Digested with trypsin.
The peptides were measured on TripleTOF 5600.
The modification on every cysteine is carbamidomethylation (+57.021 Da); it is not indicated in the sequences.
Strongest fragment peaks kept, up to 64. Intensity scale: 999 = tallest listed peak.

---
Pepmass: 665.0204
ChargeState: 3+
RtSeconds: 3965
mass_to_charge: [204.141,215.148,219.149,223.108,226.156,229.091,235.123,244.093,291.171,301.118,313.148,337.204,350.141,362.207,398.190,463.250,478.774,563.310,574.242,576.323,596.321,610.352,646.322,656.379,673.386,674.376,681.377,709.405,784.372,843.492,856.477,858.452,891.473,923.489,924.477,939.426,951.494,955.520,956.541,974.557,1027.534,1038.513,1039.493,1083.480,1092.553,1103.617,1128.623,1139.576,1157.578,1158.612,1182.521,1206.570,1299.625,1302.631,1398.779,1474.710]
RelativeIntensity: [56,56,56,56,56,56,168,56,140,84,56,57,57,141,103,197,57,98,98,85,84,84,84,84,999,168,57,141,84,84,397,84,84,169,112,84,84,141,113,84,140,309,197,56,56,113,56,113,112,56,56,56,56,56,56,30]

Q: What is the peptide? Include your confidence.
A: IPHYVVFVDSYPLTASGK [0.99]

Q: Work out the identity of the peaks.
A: 291.171 = y3, 362.207 = y4, 463.250 = y5, 673.386 = y7, 337.204 = y7^2, 923.489 = y9, 1038.513 = y10, 709.405 = b6, 856.477 = b7, 1157.578 = b10, 1139.576 = b10-18, 1302.631 = b11-18, 596.321 = PHYVV internal

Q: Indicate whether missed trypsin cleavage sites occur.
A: It has none.

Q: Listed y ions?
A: y3, y4, y5, y7, y9 and y10.

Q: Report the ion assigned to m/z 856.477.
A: m/z 856.477 is assigned as b7, that is, the first 7 residues (IPHYVVF), charge 1+.

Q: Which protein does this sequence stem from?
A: Medium-chain acyl-CoA ligase ACSF2, mitochondrial (LOC110485294, A0A8K9UUN0), residues 591 to 608 (other genes whose proteins hold it: 10).